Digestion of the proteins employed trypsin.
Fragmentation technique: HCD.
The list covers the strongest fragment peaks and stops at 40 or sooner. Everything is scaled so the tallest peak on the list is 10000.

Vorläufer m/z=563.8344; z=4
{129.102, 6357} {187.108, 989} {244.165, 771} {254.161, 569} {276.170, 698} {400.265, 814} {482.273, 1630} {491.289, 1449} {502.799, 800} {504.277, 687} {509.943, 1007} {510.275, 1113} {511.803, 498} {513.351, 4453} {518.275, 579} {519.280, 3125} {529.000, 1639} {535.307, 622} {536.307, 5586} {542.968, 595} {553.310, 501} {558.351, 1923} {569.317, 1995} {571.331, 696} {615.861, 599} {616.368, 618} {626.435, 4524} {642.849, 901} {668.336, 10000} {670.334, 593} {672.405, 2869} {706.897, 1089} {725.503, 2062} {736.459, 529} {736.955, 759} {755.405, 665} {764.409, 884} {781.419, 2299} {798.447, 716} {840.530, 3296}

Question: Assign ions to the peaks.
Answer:
244.17,y(2)
400.27,y(3)
513.35,y(4)
626.44,y(5)
725.50,y(6)
840.53,y(7)
558.35,y(9)++
615.86,y(10)++
672.41,y(11)++
736.46,y(12)++
529.00,y(13)+++
254.16,b(2)
482.27,b(4)
553.31,b(5)
668.34,b(6)
781.42,b(7)
511.80,b(9)++
569.32,b(10)++
642.85,b(11)++
706.90,b(12)++
764.41,b(13)++
509.94,b(13)+++
542.97,b(14)+++
129.10,y(1)-H2O
502.80,b(9)-H2O++
755.41,b(13)-H2O++
276.17,internal FK
510.28,b(13)+++ 13C
616.37,y(10)++ 13C
736.96,y(12)++ 13C

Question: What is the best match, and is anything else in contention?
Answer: PRIDADLKLDFKDVLLRPK (very high)

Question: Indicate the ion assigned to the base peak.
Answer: Ion: b(6). m/z: 668.336. Corresponds to the first 6 residues (PRIDAD), charge 1+.

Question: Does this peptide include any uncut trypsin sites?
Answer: Missed after R2, K8 and K12; count 3.